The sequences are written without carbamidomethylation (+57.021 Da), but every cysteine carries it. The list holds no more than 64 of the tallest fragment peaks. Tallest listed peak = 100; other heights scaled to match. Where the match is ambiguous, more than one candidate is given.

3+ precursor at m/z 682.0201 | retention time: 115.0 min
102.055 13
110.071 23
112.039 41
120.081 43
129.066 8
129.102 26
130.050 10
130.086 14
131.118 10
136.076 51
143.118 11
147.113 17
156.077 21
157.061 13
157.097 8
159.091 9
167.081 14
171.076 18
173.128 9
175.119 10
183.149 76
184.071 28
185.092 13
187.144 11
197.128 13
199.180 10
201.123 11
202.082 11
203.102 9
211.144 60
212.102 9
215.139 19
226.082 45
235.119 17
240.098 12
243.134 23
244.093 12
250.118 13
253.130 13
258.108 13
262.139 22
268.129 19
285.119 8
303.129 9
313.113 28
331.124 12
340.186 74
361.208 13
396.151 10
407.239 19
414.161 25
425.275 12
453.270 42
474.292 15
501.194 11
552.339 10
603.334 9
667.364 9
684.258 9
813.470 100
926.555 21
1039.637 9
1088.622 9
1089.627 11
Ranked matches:
* [Acetyl]-SNSTSSNPSTLLPLELVDK (99%)
Modifications: acetylation on the N-terminus | Molecular formula: C87H146N22O34 | Mass error: +0.6 ppm | Backbone bonds with an ion: 11 of 18 | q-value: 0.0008 | Observed mass: 2043.038 Da | Residues whose order the peaks leave open: T4-T10, P13-L14
Peaks accounted for: 102.055 = a1 | 129.102 = y1-H2O | 130.050 = b1 | 130.086 = y1-NH3 | 147.113 = y1 | 226.082 = b2-H2O | 244.093 = b2 | 262.139 = y2 | 303.129 = a3 | 313.113 = b3-H2O | 331.124 = b3 | 340.186 = internal-PLE | 361.208 = y3 | 407.239 = y7 2+ | 414.161 = b4-H2O | 425.275 = internal-TLLP | 453.270 = internal-LPLE | 474.292 = y4 | 501.194 = b5-H2O | 552.339 = internal-PLELV | 603.334 = y5 | 667.364 = internal-PLELVD | 813.470 = y7 | 926.555 = y8 | 1039.637 = y9

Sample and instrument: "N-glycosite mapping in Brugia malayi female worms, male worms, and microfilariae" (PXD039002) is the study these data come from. The sample was sourced from Brugia malayi. Protease used: trypsin. Instrument used: Q Exactive. Fragmentation used: HCD.